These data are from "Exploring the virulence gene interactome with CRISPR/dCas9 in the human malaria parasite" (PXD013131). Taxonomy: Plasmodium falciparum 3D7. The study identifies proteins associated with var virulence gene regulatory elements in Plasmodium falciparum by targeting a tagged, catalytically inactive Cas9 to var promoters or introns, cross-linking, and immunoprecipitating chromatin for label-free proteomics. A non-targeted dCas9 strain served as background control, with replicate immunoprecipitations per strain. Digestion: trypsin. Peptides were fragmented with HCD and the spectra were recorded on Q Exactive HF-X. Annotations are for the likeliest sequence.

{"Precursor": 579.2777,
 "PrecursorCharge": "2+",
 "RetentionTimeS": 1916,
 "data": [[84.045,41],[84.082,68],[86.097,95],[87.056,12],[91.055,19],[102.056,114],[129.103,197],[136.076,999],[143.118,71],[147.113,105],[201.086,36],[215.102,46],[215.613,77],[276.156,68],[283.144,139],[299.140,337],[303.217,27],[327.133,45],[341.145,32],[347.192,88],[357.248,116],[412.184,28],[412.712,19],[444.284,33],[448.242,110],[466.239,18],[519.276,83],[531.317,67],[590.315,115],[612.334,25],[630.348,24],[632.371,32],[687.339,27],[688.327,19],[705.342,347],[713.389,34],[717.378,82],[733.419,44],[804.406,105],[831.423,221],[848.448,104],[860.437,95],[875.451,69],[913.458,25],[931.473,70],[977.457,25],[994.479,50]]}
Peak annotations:
y1 +K 147.113
y3 +PL 357.248
y4 +S 444.284
y5 +S 531.317
y7 +GE 717.378
y8 +N 831.423
y9 +Y 994.479
b2 +YY 327.133
y1-18 129.103
y9-17 977.457
a2 299.140
Imm-E-18 84.045
Imm-K-17 84.082
Imm-L/I 86.097
Imm-N 87.056
Imm-E 102.056
Imm-Y 136.076
First choice: YYNGESSPLK - confident, 99%
Modifications: none | Chemical formula: C52H76N12O18 | Cleavages seen: 7 of 9